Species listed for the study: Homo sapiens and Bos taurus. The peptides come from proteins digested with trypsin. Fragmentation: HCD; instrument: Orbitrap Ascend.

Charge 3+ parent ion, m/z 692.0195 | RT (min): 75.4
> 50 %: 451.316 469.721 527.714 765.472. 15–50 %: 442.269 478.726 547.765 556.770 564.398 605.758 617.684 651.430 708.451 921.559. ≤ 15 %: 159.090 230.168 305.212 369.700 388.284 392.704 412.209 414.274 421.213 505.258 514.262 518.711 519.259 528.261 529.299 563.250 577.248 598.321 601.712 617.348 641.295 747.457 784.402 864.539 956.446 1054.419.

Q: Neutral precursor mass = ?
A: Take the m/z, subtract 1.00728, multiply what remains by 3, and you get 2073.037 Da.

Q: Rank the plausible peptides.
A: (+304.21)-HSS(+79.97)WGDVGVGGSLK(+304.21)
Confidence: highly likely
Other contenders: n/a

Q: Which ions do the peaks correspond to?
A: 451.316 = y_1+ +K(+304.21), 564.398 = y_2+ +L, 651.430 = y_3+ +S, 708.451 = y_4+ +G, 765.472 = y_5+ +G, 864.539 = y_6+ +V, 921.559 = y_7+ +G, 442.269 = b_1+ +(+304.21)-H, 529.299 = b_2+ +S, 1054.419 = b_6+, 527.714 = b_6++, 577.248 = b_7++ +V, 605.758 = b_8++ +G, 747.457 = y_5-H2O+, 598.321 = b_3-H3PO4+, 784.402 = b_4-H3PO4+, 392.704 = b_4-H3PO4++, 421.213 = b_5-H3PO4++, 956.446 = b_6-H3PO4+, 478.726 = b_6-H3PO4++, 518.711 = b_6-H2O++, 528.261 = b_7-H3PO4++, 556.770 = b_8-H3PO4++, 414.274 = a_1+, 159.090 = Imm-W, 305.212 = whole tag

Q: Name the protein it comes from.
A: Starch-binding domain-containing protein 1 (STBD1, O95210, Homo sapiens), residues 209 to 222.

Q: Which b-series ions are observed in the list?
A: b1, b2, b6, b7 and b8.

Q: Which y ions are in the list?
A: y1, y2, y3, y4, y5, y6 and y7.

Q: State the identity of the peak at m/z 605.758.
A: m/z 605.758 is assigned as b_8++, that is, the first 8 residues (HSSWGDVG), charge 2+.